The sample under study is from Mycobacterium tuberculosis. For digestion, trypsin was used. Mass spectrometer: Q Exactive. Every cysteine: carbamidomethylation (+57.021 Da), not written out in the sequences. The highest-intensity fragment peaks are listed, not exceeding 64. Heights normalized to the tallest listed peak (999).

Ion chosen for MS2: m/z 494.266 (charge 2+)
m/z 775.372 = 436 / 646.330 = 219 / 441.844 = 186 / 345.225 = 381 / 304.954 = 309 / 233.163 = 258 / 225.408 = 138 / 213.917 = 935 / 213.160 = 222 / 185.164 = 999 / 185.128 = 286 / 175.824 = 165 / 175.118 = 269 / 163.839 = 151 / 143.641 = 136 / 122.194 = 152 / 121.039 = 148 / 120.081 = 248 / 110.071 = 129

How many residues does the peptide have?
The peptide has 8 residues.

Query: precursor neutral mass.
From (m/z − 1.00728) × 2 we get 986.517 Da.

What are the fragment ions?
y1 +R = 175.118 | y3 +GI = 345.225 | y5 +WD = 646.330 | y6 +E = 775.372 | b2 +LV = 213.160 | a2 = 185.164

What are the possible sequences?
{"LVEWDGIR": 0.99}